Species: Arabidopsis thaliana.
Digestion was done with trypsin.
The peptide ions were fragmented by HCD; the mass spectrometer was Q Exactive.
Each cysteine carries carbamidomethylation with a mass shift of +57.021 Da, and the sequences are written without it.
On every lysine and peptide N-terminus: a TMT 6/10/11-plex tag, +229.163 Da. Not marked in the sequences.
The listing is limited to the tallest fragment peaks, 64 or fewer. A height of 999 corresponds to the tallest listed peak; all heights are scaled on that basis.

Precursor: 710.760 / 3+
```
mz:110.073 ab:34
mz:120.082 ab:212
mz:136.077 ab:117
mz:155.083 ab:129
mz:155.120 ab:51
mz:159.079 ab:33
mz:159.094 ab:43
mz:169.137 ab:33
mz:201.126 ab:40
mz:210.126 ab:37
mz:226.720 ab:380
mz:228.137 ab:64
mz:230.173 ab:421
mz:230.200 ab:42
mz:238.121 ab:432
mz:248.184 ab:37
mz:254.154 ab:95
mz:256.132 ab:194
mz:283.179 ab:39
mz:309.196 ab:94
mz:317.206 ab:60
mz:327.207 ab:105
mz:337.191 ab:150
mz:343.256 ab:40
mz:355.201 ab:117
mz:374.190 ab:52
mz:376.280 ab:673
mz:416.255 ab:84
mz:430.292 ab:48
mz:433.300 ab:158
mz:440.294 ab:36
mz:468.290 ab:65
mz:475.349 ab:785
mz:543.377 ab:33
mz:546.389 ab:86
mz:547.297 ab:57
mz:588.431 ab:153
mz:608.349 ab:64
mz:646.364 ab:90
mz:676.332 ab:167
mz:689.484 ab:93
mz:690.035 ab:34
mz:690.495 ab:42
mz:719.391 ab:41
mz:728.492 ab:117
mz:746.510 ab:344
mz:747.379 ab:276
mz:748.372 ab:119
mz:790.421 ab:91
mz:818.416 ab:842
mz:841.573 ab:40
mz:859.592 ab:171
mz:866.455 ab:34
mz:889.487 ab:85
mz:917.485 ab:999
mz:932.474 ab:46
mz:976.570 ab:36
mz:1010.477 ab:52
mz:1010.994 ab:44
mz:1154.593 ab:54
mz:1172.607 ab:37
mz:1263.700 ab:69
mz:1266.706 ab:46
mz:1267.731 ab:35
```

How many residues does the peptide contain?
16 residues.

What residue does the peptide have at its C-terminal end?
K (lysine).

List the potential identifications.
  WMEAAVPGTVLGTLVK (very strong, 99%)

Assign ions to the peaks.
int PG at 155.083; int GT at 159.079; W immonium at 159.094; int TV at 201.126; cleaved tag at 230.173; int PGT-H2O at 238.121; int VPG at 254.154; int PGT at 256.132; int VPGT at 355.201; y1 at 376.280; b1 at 416.255; int PGTVL at 468.290; y2 at 475.349; b2 at 547.297; y3 at 588.431; y4 at 689.484; y4 isotope at 690.495; a4 at 719.391; y5-H2O at 728.492; y5 at 746.510; b4 at 747.379; b4 isotope at 748.372; a5 at 790.421; b5 at 818.416; y6-H2O at 841.573; y6 at 859.592; a6 at 889.487; b6 at 917.485; b9-H2O at 1154.593; b9 at 1172.607

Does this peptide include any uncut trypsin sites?
No missed sites.

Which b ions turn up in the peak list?
b1, b2, b4, b5, b6 and b9.

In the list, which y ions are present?
y1, y2, y3, y4, y5 and y6.

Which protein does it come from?
Mannosylglycoprotein endo-beta-mannosidase (EBM, Q75W54), residues 42 to 57; number of other genes with the same peptide: 2.